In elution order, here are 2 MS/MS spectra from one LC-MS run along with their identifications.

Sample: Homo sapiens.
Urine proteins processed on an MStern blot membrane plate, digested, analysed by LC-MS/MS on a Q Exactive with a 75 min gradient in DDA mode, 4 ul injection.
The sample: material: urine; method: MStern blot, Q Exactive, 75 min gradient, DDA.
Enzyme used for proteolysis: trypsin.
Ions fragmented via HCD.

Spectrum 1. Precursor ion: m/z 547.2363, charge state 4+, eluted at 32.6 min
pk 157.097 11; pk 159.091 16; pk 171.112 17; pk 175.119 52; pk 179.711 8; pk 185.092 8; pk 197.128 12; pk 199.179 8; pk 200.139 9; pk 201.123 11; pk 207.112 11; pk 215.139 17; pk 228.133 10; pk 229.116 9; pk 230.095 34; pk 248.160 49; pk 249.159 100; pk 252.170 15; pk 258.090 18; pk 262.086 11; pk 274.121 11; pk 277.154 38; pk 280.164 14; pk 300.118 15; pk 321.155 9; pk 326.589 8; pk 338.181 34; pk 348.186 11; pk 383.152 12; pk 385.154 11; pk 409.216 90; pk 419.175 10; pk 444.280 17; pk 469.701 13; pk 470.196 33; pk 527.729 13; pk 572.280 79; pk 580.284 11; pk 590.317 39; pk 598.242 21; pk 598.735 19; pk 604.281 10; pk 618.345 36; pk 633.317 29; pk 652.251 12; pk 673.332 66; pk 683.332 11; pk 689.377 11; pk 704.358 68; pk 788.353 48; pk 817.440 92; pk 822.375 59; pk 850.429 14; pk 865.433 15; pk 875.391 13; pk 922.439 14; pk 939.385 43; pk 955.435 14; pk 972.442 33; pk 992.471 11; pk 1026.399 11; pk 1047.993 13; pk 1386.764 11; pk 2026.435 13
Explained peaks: {"y(3)": 409.216, "y(4)": 572.280, "y(5)": 673.332, "y(1)": 175.119, "y(6)": 788.353, "b(7)-NH3": 939.385, "y(2)": 338.181, "y(8)": 972.442, "b(7)-NH3++": 470.196, "b(9)-H2O++": 598.242, "b(9)-NH3++": 598.735, "imm W": 159.091, "int(PSD)": 300.118, "b(7)-H2O++": 469.701, "y(7)": 875.391, "b(5)-NH3": 652.251, "b(6)-H2O++": 419.175, "y(2)-NH3": 321.155}
Match: QKC(cam)DHWTPC(cam)PSDTYAYR at M+1
Conf.: 0.90
Other candidates: none found
Modified residues: carbamidomethylation on C3 and carbamidomethylation on C9; Formula: C94H133N27O30S2; Share of listed intensity explained: 38%; Bond coverage: 8 of 16; Observed mass: 2184.916 Da (M+1 peak)

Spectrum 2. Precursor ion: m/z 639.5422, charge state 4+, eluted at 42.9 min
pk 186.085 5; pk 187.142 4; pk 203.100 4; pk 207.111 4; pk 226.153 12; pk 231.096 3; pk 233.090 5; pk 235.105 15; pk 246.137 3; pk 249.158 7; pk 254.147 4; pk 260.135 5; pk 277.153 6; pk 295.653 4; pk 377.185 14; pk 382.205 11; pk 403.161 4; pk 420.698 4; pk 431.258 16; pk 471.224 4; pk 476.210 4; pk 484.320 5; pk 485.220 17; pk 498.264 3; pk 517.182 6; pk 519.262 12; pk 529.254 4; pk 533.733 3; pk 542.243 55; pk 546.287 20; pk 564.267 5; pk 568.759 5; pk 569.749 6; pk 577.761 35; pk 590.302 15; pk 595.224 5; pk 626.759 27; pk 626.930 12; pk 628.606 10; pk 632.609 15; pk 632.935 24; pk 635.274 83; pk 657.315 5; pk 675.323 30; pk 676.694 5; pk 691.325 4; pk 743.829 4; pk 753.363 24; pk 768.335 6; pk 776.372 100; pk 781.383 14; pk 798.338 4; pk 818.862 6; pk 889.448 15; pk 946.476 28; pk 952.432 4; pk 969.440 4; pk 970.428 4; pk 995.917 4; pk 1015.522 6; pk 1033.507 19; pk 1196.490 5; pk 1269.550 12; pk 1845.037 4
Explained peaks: {"y(7)": 776.372, "prec-NH3++++": 635.274, "y(6)": 675.323, "y(9)": 946.476, "y(5)": 546.287, "y(10)": 1033.507, "y(4)": 431.258, "int(AY)": 235.105, "y(8)": 889.448, "int(NA)": 186.085, "b(22)-NH3++": 1196.490, "y(6)-H2O": 657.315, "int(AY-CO)": 207.111, "y(5)-NH3": 529.254, "int(TE-CO)": 203.100, "int(TE)": 231.096}
Match: (ac)-M(ox)GIQHAYSENADFSGLTEDNGLK
Conf.: 0.90
Other candidates: none found
Modified residues: acetylation on the N-terminus and oxidation on M1; Formula: C108H163N29O41S; Precursor mass error: +4.5 ppm; Share of listed intensity explained: 44%; Bond coverage: 7 of 22; Observed mass: 2554.140 Da